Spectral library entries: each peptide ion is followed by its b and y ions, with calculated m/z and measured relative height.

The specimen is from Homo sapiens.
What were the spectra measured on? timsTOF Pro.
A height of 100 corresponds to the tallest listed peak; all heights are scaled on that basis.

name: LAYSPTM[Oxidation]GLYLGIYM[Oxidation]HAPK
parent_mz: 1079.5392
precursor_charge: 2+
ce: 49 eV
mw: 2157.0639
masses: [244.166, 348.192, 435.224, 452.262, 532.277, 599.297, 633.324, 762.360, 780.360, 837.381, 932.466, 950.465, 1045.550, 1113.529, 1208.613, 1226.613, 1378.719]
heights: [24, 60, 12, 45, 65, 61, 25, 100, 28, 62, 73, 36, 42, 45, 10, 37, 11]
ann: ["y2", "b3", "b4", "y4", "b5", "y5", "b6", "y6", "b7", "b8", "y8", "b9", "y9", "b10", "y10", "b11", "y12"]

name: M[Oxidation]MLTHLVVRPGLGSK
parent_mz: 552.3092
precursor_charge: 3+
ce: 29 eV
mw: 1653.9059
masses: [279.083, 291.166, 392.167, 404.250, 407.251, 456.785, 493.215, 513.327, 549.302, 558.325, 581.856, 630.274, 632.380, 688.922, 711.391, 714.426, 754.443, 754.907, 813.494, 912.562, 1025.647]
heights: [42, 58, 59, 26, 54, 55, 38, 18, 42, 35, 97, 19, 96, 56, 30, 56, 26, 42, 100, 63, 40]
ann: ["b2", "y3", "b3", "y4", "y8 2+", "y9 2+", "b4", "y10 2+", "b9 2+", "y6", "y11 2+", "b5", "y12 2+", "y13 2+", "b13 2+", "y7", "y14 2+", "b14 2+", "y8", "y9", "y10"]

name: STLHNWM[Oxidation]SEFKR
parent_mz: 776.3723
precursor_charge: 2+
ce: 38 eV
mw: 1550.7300
masses: [189.087, 303.214, 439.230, 450.282, 553.273, 579.325, 666.357, 739.352, 813.392, 886.388, 973.420, 999.472, 1113.515, 1250.573, 1377.626]
heights: [54, 54, 82, 91, 100, 51, 39, 79, 31, 30, 72, 11, 29, 53, 12]
ann: ["b2", "y2", "b4", "y3", "b5", "y4", "y5", "b6", "y6", "b7", "b8", "y7", "y8", "y9", "b11"]

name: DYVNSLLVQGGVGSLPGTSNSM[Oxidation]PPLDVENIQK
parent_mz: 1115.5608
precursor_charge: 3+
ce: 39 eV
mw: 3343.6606
masses: [275.171, 502.298, 576.817, 579.241, 631.341, 650.334, 692.325, 693.850, 730.409, 750.872, 805.409, 845.436, 904.477, 921.949, 978.491, 1022.007, 1032.536, 1050.518, 1089.557, 1128.562, 1146.579, 1152.626, 1157.073, 1221.103, 1245.647, 1270.637, 1327.179, 1389.701, 1427.237, 1502.785]
heights: [40, 38, 100, 34, 16, 41, 34, 45, 49, 51, 40, 38, 63, 47, 54, 42, 8, 60, 43, 18, 16, 41, 28, 42, 17, 53, 16, 14, 34, 8]
ann: ["y2", "y4", "y10 2+", "b5", "y5", "y11 2+", "b6", "y12 2+", "y6", "y13 2+", "b7", "y7", "b8", "y17 2+", "y18 2+", "y19 2+", "b9", "y20 2+", "b10", "y22 2+", "b11", "y10", "y23 2+", "y24 2+", "b12", "y25 2+", "y26 2+", "b14", "y28 2+", "b15"]

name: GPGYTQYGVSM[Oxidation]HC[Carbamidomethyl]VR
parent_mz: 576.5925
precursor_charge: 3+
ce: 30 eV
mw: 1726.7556
masses: [212.103, 274.187, 286.142, 375.166, 403.176, 434.218, 452.710, 476.214, 481.221, 562.752, 571.277, 604.273, 626.782, 677.306, 718.312, 758.837, 767.336, 787.348, 805.344, 824.357, 904.413, 961.434, 1124.498]
heights: [33, 19, 44, 27, 33, 33, 28, 9, 20, 23, 65, 22, 18, 85, 37, 27, 19, 25, 100, 11, 19, 20, 10]
ann: ["b3", "y2", "y4 2+", "b4", "y6 2+", "y3", "y7 2+", "b5", "y8 2+", "y9 2+", "y4", "b6", "y10 2+", "y11 2+", "y5", "y12 2+", "b7", "y13 2+", "y6", "b8", "y7", "y8", "y9"]

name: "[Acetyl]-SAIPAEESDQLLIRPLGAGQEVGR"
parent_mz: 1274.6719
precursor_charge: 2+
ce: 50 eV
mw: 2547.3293
masses: [314.171, 331.209, 983.527, 1183.548, 1296.632]
heights: [56, 65, 52, 74, 100]
ann: ["b3", "y3", "y10", "b11", "b12"]

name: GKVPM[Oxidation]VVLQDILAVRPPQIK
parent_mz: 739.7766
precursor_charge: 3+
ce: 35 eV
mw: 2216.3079
masses: [260.197, 285.192, 382.245, 420.754, 454.787, 485.308, 529.280, 542.297, 567.872, 582.361, 598.839, 625.385, 628.349, 655.381, 689.414, 690.900, 727.417, 738.462, 740.434, 745.956, 795.490, 818.484, 837.531, 840.501, 845.025, 867.011, 908.568, 918.542, 967.069, 968.560, 979.566, 1016.603, 1021.652, 1036.108, 1083.587, 1134.736, 1249.763, 1377.821, 1589.974, 1689.042]
heights: [31, 63, 33, 67, 45, 23, 50, 57, 61, 49, 50, 24, 42, 24, 26, 23, 26, 34, 53, 24, 51, 55, 9, 21, 41, 28, 56, 17, 100, 55, 39, 6, 16, 55, 31, 15, 18, 14, 27, 28]
ann: ["y2", "b3", "b4", "b8 2+", "y8 2+", "y4", "b5", "b10 2+", "y10 2+", "y5", "b11 2+", "y11 2+", "b6", "b12 2+", "y12 2+", "b13 2+", "b7", "y6", "b14 2+", "y13 2+", "y14 2+", "b15 2+", "y7", "b8", "y15 2+", "b16 2+", "y8", "y16 2+", "y17 2+", "b9", "b18 2+", "y18 2+", "y9", "b19 2+", "b10", "y10", "y11", "y12", "y14", "y15"]

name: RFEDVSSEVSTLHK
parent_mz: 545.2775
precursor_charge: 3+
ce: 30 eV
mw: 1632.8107
masses: [284.172, 293.171, 304.177, 397.256, 407.227, 433.219, 498.303, 548.246, 585.336, 647.315, 684.404, 734.347, 821.379, 900.479, 950.421, 987.511]
heights: [27, 13, 20, 47, 46, 29, 27, 100, 55, 36, 62, 30, 19, 29, 28, 17]
ann: ["y2", "y5 2+", "b2", "y3", "y7 2+", "b3", "y4", "b4", "y5", "b5", "y6", "b6", "b7", "y8", "b8", "y9"]